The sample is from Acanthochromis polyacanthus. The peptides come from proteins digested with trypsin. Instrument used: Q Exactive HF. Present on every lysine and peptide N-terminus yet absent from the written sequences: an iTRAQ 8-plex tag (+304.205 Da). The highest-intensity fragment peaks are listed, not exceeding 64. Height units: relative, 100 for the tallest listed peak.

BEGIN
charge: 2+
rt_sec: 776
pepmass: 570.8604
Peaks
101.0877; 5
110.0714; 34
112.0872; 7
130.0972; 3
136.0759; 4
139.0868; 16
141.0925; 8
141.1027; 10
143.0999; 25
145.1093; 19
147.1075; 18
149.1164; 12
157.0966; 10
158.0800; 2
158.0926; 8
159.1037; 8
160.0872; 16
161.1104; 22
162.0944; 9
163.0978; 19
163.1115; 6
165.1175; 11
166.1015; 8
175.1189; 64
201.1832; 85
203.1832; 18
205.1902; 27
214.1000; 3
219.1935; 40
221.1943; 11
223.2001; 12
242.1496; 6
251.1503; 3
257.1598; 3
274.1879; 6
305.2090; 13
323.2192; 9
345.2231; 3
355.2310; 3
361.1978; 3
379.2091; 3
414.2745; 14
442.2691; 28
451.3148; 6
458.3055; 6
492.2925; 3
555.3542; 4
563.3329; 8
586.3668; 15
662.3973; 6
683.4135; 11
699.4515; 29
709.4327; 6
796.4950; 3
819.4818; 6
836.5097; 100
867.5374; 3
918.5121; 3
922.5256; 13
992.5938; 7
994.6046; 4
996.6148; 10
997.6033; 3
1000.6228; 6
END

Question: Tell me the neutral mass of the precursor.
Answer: Subtract 1.00728 from the m/z and multiply the result by 2: 1139.706 Da.

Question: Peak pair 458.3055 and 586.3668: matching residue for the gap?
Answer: A gap of 128.0613 fits glutamine (Q), residue mass 128.0586.

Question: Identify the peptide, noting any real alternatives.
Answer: HLQLAVR
Confidence in the match: 99%
Alternatives: nothing close

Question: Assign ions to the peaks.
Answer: 175.12 is y1, 110.07 is Imm-H, 699.45 is y6, 442.27 is b1, 586.37 is y5, 414.27 is a1, 683.41 is b3, 158.09 is y1-17, 112.09 is Imm-R-17, 274.19 is y2, 458.31 is y4, 555.35 is b2, 257.16 is y2-17, 345.22 is y3, 867.54 is b5, 355.23 is internal LQL, 796.50 is b4

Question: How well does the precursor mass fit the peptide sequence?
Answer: Against the calculated m/z of 570.8614, the error is -1.7 ppm.